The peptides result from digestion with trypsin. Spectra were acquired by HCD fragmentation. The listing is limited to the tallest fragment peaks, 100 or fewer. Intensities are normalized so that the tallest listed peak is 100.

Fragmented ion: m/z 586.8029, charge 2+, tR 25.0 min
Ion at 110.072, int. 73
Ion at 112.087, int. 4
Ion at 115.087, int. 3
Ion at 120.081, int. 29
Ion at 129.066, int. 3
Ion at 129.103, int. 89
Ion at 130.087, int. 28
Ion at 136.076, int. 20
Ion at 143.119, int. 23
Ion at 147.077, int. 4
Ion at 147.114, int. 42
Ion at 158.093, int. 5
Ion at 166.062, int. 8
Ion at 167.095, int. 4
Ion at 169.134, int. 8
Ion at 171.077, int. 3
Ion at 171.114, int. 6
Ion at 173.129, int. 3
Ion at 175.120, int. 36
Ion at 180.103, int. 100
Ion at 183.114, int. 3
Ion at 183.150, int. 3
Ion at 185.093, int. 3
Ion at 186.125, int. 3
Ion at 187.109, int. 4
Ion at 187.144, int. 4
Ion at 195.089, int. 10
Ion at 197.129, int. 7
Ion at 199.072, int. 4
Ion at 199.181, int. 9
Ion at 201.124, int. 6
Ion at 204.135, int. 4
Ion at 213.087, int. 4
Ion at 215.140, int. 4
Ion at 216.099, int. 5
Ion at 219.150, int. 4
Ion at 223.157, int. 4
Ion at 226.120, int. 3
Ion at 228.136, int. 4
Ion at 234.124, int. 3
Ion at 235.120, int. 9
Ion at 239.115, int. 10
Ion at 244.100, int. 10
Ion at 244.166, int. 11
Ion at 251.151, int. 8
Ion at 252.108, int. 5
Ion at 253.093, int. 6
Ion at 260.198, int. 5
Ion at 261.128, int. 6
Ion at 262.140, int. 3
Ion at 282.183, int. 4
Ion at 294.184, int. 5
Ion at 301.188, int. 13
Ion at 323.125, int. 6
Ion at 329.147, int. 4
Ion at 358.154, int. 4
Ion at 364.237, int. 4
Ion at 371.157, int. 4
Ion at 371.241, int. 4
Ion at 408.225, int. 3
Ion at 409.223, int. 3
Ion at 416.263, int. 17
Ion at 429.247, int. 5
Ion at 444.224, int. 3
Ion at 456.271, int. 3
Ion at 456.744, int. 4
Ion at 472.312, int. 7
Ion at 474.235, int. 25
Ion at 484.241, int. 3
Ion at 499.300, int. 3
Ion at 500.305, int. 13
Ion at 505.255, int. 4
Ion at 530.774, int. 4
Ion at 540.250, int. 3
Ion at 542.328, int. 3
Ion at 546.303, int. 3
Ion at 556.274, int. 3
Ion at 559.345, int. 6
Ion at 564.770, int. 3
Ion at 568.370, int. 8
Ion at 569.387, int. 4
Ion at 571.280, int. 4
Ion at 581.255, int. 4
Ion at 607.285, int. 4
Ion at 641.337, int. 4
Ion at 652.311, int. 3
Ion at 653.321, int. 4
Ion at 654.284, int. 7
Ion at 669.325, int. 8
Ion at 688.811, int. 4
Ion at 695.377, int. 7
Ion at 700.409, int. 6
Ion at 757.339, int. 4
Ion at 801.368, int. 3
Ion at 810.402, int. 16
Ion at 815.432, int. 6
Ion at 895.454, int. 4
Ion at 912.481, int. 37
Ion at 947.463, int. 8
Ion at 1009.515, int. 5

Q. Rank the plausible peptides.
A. LM[+15.9949]PDSALNAPK
How sure: very strong

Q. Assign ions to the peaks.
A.
147.114,y1
244.166,y2
429.247,y4
542.328,y5
700.409,y7
815.432,y8
912.481,y9
456.744,y9^2
261.128,b2
129.103,y1-18
130.087,y1-17
895.454,y9-17
197.129,b2-64
294.184,b3-64

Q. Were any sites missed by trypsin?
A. Zero missed sites.